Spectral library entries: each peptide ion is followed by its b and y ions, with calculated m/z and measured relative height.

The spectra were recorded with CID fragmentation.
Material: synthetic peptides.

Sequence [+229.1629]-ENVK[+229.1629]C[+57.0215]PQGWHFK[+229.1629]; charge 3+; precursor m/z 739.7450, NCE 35
330.7052 | 70 y_3(2+),
359.2128 | 70 b_1,
376.2757 | 220 y_1,
452.2556 | 10 y_5(2+),
465.2946 | 80 b_4(2+),
473.2557 | 60 b_2,
523.3442 | 310 y_2,
545.3100 | 210 b_5(2+),
564.8112 | 80 y_7(2+),
572.3242 | 30 b_3,
593.8364 | 30 b_6(2+),
644.8265 | 40 y_8(2+),
657.8657 | 340 b_7(2+),
660.4031 | 390 y_3,
686.3764 | 320 b_8(2+),
779.4160 | 320 b_9(2+),
823.4555 | 90 y_9(2+),
846.4824 | 100 y_4,
847.9455 | 270 b_10(2+),
872.9897 | 60 y_10(2+),
903.5038 | 190 y_5,
921.4797 | 100 b_11(2+),
929.5820 | 190 b_4,
1031.5624 | 1000 y_6,
1089.6127 | 30 b_5,
1128.6152 | 140 y_7,
1288.6459 | 30 y_8,
1314.7240 | 20 b_7,
1371.7455 | 20 b_8,
1557.8248 | 20 b_9

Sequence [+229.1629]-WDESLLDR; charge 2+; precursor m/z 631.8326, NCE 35
290.1459 | 20 y_2,
403.2299 | 30 y_3,
416.2495 | 110 b_1,
516.3140 | 50 y_4,
531.2765 | 990 b_2,
603.3461 | 410 y_5,
660.3190 | 300 b_3,
732.3887 | 750 y_6,
747.3511 | 150 b_4,
847.4156 | 230 y_7,
860.4351 | 340 b_5,
973.5192 | 230 b_6,
1088.5461 | 1000 b_7

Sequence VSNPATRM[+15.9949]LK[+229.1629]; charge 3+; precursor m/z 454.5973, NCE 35
187.1077 | 70 b_2,
301.1506 | 60 b_3,
363.6983 | 60 b_7(2+),
376.2757 | 150 y_1,
396.7518 | 60 y_4(2+),
398.2034 | 20 b_4,
437.2160 | 180 b_8(2+),
447.2756 | 130 y_5(2+),
469.2405 | 10 b_5,
482.7942 | 50 y_6(2+),
489.3598 | 30 y_2,
493.7580 | 90 b_9(2+),
531.3206 | 1000 y_7(2+),
588.3420 | 830 y_8(2+),
631.8580 | 380 y_9(2+),
636.3952 | 30 y_3

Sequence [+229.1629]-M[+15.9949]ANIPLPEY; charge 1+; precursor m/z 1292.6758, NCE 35
377.2056 | 10 b_1,
408.1765 | 30 y_3,
448.2427 | 20 b_2,
562.2856 | 200 b_3,
618.3134 | 50 y_5,
675.3697 | 1000 b_4,
731.3974 | 20 y_6,
772.4225 | 50 b_5,
885.5065 | 830 b_6,
916.4775 | 10 y_8,
982.5593 | 30 b_7,
1111.6019 | 350 b_8

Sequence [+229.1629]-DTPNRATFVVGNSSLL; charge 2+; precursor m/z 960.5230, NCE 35
345.1971 | 468 b_1,
446.2448 | 91 b_2,
543.2976 | 13 b_3,
566.8011 | 78 b_8(2+),
590.3144 | 26 y_6,
616.3353 | 208 b_9(2+),
657.3405 | 91 b_4,
665.8694 | 468 b_10(2+),
689.3828 | 65 y_7,
694.3802 | 130 b_11(2+),
737.9042 | 52 y_14(2+),
751.4017 | 416 b_12(2+),
788.4512 | 91 y_8,
794.9177 | 610 b_13(2+),
813.4417 | 117 b_5,
838.4337 | 779 b_14(2+),
884.4788 | 65 b_6,
894.9757 | 1000 b_15(2+),
935.5197 | 39 y_9,
985.5264 | 78 b_7,
1036.5674 | 13 y_10,
1107.6045 | 13 y_11,
1132.5948 | 156 b_8,
1231.6632 | 390 b_9,
1263.7056 | 39 y_12,
1330.7317 | 455 b_10,
1377.7485 | 13 y_13,
1387.7532 | 91 b_11,
1474.8013 | 156 y_14,
1501.7960 | 52 b_12,
1575.8489 | 442 y_15,
1588.8281 | 13 b_13,
1675.8601 | 13 b_14

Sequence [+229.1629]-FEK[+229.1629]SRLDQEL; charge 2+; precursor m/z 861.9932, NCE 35
377.2386 | 10 b_1,
506.2812 | 30 b_2,
553.8398 | 50 b_5(2+),
609.3562 | 40 y_8(2+),
610.3818 | 40 b_6(2+),
667.8953 | 1000 b_7(2+),
731.9246 | 60 b_8(2+),
773.4152 | 20 y_6,
796.4459 | 220 b_9(2+),
1217.7051 | 30 y_8,
1334.7832 | 10 b_7,
1346.7477 | 10 y_9

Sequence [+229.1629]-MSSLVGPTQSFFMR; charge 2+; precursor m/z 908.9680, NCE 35
361.2107 | 120 b_1,
448.2427 | 120 b_2,
453.2278 | 30 y_3,
507.2473 | 60 y_8(2+),
535.2748 | 290 b_3,
600.2963 | 60 y_4,
648.3588 | 590 b_4,
687.3283 | 70 y_5,
747.4272 | 650 b_5,
804.4487 | 250 b_6,
815.3868 | 30 y_6,
1002.5491 | 40 b_8,
1013.4873 | 260 y_8,
1070.5088 | 1000 y_9,
1130.6077 | 40 b_9,
1169.5771 | 400 y_10,
1217.6398 | 40 b_10,
1282.6613 | 100 y_11,
1364.7081 | 30 b_11,
1369.6932 | 120 y_12,
1456.7253 | 240 y_13,
1511.7766 | 40 b_12,
1642.8170 | 50 b_13

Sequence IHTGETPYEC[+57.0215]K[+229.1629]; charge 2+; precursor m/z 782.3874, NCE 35
251.1503 | 180 b_2,
352.1979 | 100 b_3,
376.2757 | 270 y_1,
409.2194 | 20 b_4,
463.2362 | 60 y_5(2+),
513.7600 | 60 y_6(2+),
514.7378 | 10 b_9(2+),
536.3064 | 170 y_2,
538.2620 | 130 b_5,
578.2813 | 50 y_7(2+),
594.7531 | 230 b_10(2+),
606.7921 | 20 y_8(2+),
639.3097 | 230 b_6,
657.3159 | 630 y_9(2+),
665.3490 | 170 y_3,
725.8453 | 420 y_10(2+),
736.3624 | 140 b_7,
828.4123 | 50 y_4,
899.4258 | 20 b_8,
925.4651 | 1000 y_5,
1026.5127 | 320 y_6,
1028.4684 | 80 b_9,
1155.5553 | 60 y_7,
1188.4990 | 70 b_10,
1212.5768 | 370 y_8,
1313.6245 | 520 y_9

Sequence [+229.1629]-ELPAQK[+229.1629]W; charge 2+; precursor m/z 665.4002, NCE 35
359.2128 | 670 b_1,
429.7554 | 30 y_5(2+),
472.2969 | 570 b_2,
486.2974 | 50 y_6(2+),
562.3550 | 130 y_2,
563.3552 | 310 b_6(2+),
569.3496 | 30 b_3,
640.3867 | 60 b_4,
690.4136 | 70 y_3,
761.4507 | 60 y_4,
768.4453 | 90 b_5,
858.5035 | 1000 y_5,
971.5876 | 270 y_6

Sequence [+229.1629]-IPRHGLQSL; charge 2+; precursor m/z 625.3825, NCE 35
343.2543 | 360 b_1,
367.2372 | 20 b_4(2+),
395.7479 | 20 b_5(2+),
452.2899 | 90 b_6(2+),
454.2591 | 20 y_8(2+),
516.3192 | 210 b_7(2+),
517.2980 | 140 y_5,
559.8352 | 170 b_8(2+),
596.4081 | 70 b_3,
654.3569 | 90 y_6,
733.4670 | 20 b_4,
810.4581 | 10 y_7,
903.5726 | 30 b_6,
907.5108 | 1000 y_8